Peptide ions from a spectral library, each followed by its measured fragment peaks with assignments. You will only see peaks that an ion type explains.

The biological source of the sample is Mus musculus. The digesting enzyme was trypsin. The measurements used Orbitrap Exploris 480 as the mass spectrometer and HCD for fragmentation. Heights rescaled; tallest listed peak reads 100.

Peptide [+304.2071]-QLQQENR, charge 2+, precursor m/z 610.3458
158.094 18 y1-NH3+
175.121 100 y1+
272.138 31 y2-NH3+
289.165 57 y2+
305.217 12 cleaved tag
433.276 47 b1+
546.269 15 y4+
546.362 32 b2+
601.833 13 prec-NH3++
674.422 30 b3+
787.414 16 y6+
802.482 18 b4+
931.525 10 b5+
Confidence: near certain

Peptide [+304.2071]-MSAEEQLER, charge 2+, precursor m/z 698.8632
158.094 12 y1-NH3+
175.120 100 y1+
287.137 11 y2-NH3+
304.164 8 y2+
305.217 11 cleaved tag
408.264 9 a1+
417.249 9 y3+
436.258 17 b1+
523.291 13 b2+
545.309 39 y4+
594.330 20 b3+
674.352 33 y5+
723.374 41 b4+
803.396 9 y6+
852.417 23 b5+
874.433 12 y7+
961.466 25 y8+
980.476 24 b6+
Confidence: near certain

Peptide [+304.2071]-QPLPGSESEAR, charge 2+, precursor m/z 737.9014
175.121 20 y1+
246.158 29 y2+
305.217 15 cleaved tag
371.159 8 int(PGSE)
405.281 27 a1+
433.276 85 b1+
462.234 19 y4+
530.331 7 b2+
615.421 9 a3+
643.415 27 b3+
729.391 5 prec-NH3++
815.358 16 y8-NH3+
832.386 37 y8+
945.470 6 y9+
1024.514 5 y10-H2O+
1025.502 8 y10-NH3+
1042.525 100 y10+
Confidence: near certain

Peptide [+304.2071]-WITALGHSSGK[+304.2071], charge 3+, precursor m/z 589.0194
159.093 7 immonium W
167.094 27 int(GH-CO)
195.089 23 int(GH)
225.100 12 int(HS)
282.122 8 int(GHS)
305.217 22 cleaved tag
401.234 12 y5-H2O++
410.240 14 y5++
451.324 19 y1+
463.303 16 a1+
491.298 57 b1+
508.346 34 y2+
595.379 59 y3+
604.383 43 b2+
664.401 8 y4-H2O+
682.412 100 y4+
687.421 28 b3-H2O+
705.432 50 b3+
748.475 11 a4+
758.459 14 b4-H2O+
776.470 71 b4+
819.473 12 y5+
876.493 21 y6+
889.555 35 b5+
946.577 65 b6+
Confidence: near certain